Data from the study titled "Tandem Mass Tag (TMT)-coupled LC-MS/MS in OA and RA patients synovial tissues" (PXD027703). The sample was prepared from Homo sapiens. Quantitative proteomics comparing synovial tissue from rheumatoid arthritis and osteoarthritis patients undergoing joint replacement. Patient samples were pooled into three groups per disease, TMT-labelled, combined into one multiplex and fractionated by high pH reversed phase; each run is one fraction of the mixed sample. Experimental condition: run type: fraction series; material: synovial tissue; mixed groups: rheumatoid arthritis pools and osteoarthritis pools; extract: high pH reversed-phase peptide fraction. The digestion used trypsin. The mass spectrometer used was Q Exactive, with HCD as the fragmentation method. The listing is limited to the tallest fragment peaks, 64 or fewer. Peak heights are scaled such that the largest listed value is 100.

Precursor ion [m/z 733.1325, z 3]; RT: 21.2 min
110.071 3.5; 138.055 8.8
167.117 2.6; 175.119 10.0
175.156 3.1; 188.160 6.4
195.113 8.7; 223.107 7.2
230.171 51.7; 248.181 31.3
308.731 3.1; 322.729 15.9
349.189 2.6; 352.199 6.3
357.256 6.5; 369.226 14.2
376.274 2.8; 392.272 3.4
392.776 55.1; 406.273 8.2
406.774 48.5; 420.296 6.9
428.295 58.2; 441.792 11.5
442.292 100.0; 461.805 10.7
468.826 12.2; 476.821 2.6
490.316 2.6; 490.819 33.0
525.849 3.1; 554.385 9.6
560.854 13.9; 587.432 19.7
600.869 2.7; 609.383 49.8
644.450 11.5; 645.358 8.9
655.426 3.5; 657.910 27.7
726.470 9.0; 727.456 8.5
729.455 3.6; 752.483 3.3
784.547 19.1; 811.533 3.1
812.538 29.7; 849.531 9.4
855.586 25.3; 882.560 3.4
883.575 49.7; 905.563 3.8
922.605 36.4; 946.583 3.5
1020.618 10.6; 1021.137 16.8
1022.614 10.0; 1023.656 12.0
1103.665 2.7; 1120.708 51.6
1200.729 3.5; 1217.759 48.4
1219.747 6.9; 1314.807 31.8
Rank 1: (tmt)-K(tmt)GPAAPPPTPVK(tmt)PPR
Chance of being right: 99%
Modified residues: a TMT 6/10/11-plex tag on the N-terminus, a TMT 6/10/11-plex tag on K1 and a TMT 6/10/11-plex tag on K12; Calculated mass: 2196.3715 Da; Mass error: +1.9 ppm; Intensity explained: 70%; Bonds covered: 10 of 14; Source protein: Caveolae-associated protein 3 (CAVIN3, Q969G5); Location: 197-211; Observed mass: 2196.376 Da
Fragment matches: 167.117 int PP-CO; 175.119 y(1); 195.113 int PP; 230.171 whole tag; 322.729 b(2)^2; 352.199 y(3)-NH3; 369.226 y(3); 406.774 b(4)^2; 442.292 b(5)^2; 461.805 y(6)^2; 490.819 b(6)^2; 554.385 int PVK(tmt); 560.854 y(8)^2; 587.432 b(1); 600.869 y(9)-NH3^2; 609.383 y(9)^2; 644.450 b(2); 657.910 y(10)^2; 727.456 prec-NH3^3; 752.483 int PTPVK(tmt); 784.547 a(4); 812.538 b(4); 855.586 a(5); 883.575 b(5); 922.605 y(6); 1023.656 y(7); 1103.665 y(8)-NH3; 1120.708 y(8); 1200.729 y(9)-NH3; 1217.759 y(9); 1314.807 y(10)